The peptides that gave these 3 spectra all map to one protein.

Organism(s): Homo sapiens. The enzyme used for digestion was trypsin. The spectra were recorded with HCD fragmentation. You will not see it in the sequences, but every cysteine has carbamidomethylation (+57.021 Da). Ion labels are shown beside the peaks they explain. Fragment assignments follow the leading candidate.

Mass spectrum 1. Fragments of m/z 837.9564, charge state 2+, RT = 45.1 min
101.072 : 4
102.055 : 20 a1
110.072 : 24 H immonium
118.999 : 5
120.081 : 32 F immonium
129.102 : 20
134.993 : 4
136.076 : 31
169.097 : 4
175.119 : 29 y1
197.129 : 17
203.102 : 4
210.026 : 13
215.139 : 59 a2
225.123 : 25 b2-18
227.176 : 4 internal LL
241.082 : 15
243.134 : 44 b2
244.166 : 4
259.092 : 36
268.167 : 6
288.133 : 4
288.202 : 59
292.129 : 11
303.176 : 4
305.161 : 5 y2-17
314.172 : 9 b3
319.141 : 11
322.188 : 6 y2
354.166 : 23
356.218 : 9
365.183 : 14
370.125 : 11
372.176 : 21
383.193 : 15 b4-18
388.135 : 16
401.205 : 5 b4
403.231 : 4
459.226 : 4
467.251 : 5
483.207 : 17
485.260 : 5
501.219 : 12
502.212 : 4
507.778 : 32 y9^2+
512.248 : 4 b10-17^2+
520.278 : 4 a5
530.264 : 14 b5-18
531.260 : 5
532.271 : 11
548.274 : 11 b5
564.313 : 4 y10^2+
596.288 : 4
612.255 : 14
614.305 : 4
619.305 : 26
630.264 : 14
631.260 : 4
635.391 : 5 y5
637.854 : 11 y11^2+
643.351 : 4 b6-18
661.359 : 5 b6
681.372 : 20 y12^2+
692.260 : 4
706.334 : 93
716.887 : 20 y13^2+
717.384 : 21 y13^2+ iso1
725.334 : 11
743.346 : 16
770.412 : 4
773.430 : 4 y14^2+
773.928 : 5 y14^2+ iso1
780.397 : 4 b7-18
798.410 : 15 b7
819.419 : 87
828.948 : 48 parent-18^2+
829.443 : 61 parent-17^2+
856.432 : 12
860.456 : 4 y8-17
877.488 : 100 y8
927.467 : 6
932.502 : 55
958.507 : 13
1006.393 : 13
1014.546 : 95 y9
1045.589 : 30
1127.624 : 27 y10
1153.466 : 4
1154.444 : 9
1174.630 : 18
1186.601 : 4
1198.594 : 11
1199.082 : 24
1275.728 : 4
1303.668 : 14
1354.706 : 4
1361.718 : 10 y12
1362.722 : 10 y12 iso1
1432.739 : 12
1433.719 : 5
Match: Q[Deamidated]LASFLHGNASLLFR
Estimated confidence: 90%
Looks chimeric with: ELEEELLLSSEDLR (2+), giving 288.202 = y2 | 372.176 = b3 | 403.231 = y3 | 501.219 = b4 | 532.271 = y4 | 619.305 = y5 | 630.264 = b5 | 706.334 = y6 | 743.346 = b6 | 819.419 = y7 | 856.432 = b7 | 932.502 = y8 | 1045.589 = y9 | 1174.630 = y10 | 1303.668 = y11

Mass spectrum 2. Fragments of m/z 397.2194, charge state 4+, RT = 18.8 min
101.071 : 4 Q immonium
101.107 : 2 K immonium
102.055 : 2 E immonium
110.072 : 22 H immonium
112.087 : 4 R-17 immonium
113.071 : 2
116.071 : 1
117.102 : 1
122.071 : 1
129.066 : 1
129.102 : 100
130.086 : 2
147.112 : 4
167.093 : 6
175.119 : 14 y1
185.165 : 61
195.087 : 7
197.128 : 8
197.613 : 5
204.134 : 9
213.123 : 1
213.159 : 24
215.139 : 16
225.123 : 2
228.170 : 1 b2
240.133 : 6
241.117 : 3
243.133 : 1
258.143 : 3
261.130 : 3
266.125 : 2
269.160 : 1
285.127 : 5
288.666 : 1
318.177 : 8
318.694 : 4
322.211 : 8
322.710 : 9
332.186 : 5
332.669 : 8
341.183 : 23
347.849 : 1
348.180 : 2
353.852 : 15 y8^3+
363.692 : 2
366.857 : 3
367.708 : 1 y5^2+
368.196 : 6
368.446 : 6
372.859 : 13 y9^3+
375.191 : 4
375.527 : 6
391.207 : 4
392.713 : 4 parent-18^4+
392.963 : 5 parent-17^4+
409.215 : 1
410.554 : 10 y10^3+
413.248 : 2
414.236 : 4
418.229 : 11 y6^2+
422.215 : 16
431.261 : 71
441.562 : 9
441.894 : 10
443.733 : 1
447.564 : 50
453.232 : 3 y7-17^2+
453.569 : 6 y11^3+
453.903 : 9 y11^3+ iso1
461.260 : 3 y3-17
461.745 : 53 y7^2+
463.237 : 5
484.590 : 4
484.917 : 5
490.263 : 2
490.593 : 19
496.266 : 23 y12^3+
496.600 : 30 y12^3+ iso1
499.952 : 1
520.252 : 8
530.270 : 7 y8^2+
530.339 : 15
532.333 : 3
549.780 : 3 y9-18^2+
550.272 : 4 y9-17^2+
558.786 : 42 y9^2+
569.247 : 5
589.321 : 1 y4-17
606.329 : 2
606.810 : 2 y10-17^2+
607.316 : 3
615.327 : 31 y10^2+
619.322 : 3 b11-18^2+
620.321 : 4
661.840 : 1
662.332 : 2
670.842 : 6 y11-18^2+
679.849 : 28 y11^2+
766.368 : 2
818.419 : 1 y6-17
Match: VKELGHSTQQFRR
Estimated confidence: 99%

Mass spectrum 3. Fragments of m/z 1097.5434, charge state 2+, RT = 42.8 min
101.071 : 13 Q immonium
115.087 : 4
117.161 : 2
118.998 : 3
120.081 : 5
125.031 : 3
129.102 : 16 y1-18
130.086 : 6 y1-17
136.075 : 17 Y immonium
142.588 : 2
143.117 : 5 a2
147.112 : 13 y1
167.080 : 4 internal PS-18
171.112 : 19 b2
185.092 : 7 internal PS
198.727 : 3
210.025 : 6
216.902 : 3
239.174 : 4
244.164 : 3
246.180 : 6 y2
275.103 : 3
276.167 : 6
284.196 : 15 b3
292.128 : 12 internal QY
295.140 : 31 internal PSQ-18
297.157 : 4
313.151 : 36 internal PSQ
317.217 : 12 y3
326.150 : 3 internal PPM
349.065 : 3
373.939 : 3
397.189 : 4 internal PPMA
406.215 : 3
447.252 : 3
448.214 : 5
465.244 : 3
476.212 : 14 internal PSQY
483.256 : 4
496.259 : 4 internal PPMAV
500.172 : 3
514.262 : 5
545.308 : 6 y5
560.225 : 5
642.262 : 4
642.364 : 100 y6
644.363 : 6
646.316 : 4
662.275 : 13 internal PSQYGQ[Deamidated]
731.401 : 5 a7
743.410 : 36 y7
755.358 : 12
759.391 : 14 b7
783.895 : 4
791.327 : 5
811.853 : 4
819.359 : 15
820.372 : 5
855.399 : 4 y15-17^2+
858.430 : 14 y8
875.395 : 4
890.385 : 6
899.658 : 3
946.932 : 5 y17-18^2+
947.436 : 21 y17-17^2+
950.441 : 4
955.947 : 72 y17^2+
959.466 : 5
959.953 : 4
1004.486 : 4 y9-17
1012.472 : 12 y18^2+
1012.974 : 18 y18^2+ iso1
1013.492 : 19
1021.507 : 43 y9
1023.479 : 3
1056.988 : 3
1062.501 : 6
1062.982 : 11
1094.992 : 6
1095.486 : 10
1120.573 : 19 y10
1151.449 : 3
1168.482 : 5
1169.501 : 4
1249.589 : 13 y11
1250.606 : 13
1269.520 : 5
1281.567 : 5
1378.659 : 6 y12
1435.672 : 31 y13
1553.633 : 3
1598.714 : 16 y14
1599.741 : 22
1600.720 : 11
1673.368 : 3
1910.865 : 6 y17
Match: GLLPSQYGQ[Deamidated]EVYDTPPMAVK
Estimated confidence: 99%

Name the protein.
Breast cancer anti-estrogen resistance protein 1 (BCAR1, P56945).

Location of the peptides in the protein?
GLLPSQYGQEVYDTPPMAVK (256-275), QLASFLHGNASLLFR (592-606), VKELGHSTQQFRR (850-862).

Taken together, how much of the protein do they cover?
Covered: 48 of 870 residues = 6%.